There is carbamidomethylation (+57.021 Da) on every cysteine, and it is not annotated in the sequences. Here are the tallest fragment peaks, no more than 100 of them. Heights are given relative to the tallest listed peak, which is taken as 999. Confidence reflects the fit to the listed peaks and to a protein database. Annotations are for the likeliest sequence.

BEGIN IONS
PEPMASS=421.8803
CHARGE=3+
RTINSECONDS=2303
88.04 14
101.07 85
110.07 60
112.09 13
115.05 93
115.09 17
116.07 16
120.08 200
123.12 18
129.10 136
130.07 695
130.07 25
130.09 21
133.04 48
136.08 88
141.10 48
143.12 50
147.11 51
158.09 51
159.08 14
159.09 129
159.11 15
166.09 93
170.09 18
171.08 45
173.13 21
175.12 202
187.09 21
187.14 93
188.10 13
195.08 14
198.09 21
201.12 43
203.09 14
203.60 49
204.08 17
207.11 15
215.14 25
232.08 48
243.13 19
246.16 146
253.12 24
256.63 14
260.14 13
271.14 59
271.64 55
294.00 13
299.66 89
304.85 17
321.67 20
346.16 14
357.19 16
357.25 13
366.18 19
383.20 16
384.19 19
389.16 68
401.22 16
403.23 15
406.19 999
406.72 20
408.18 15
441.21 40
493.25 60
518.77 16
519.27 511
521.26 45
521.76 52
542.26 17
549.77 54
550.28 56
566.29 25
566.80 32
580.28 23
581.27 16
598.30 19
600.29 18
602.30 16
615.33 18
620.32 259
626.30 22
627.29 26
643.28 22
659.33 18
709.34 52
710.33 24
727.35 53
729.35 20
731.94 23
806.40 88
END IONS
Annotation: a1 101.07, imm R-17 112.09, imm C(cam) 133.04, y1-17 158.09, imm W 159.09, y1 175.12, internal-TI-28 187.14, a2 188.10, y3-17^2 195.08, b2-18 198.09, y3^2 203.60, internal-CA-28 204.08, internal-TI 215.14, internal-CA 232.08, y2 246.16, y4^2 260.14, y3-17 389.16, internal-WTI 401.22, y3 406.19, b3-17 441.21, y4 519.27, y5 620.32, b4-18 626.30, b4-17 627.29, b5-18 727.35, y6 806.40
Potential peptides:
- QSK(gg)WTICAR (prob. 99%)
Modifications: a diglycine remnant of ubiquitin on K3 | Calculated mass: 1262.6190 Da | Precursor error: +0.1 ppm | Intensity explained: 51% | Bond coverage: 6 of 8 | Source protein: Replication protein A 70 kDa DNA-binding subunit (Rpa1, Q8VEE4) | Protein positions: 203-211 | Organism: Mus musculus

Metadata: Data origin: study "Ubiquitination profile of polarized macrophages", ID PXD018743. The sample is from Mus musculus. The sample: material: macrophages; treatment: vehicle (PBS); extract: K-ε-GG ubiquitin remnant peptide enrichment. Digestion of the proteins employed trypsin. Mass spectrometer Q Exactive, fragmentation HCD.